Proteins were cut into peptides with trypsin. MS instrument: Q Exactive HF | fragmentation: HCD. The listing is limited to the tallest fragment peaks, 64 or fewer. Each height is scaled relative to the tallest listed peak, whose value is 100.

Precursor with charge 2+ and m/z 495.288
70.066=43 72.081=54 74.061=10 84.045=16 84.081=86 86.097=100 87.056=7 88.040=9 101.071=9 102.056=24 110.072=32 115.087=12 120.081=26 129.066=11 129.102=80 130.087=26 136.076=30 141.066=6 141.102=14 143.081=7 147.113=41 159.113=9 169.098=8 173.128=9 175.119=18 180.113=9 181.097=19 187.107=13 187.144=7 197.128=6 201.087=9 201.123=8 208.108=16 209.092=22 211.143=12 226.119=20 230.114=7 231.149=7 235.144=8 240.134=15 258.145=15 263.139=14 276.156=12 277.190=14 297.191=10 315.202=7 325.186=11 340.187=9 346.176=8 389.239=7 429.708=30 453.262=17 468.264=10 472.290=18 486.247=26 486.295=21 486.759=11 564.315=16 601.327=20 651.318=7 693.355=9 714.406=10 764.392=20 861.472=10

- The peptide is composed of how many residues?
  A total of 8 residues.

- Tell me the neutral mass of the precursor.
  988.561 Da, which is the difference m/z − 1.00728 multiplied by 2.

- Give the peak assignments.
  147.11 y1 +K; 276.16 y2 +E; 389.24 y3 +L; 486.30 y4 +P; 861.47 y7 +FEV; 601.33 b5; 129.10 y1-H2O; 130.09 y1-NH3; 258.15 y2-H2O; 340.19 PLE internal; 70.07 immonium P; 72.08 immonium V; 84.05 immonium E-H2O; 84.08 immonium K-NH3; 86.10 immonium L/I; 102.06 immonium E; 120.08 immonium F

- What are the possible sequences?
  #1 KFEVPLEK | confident, 99%

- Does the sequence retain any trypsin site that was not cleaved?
  1 in total, after K1.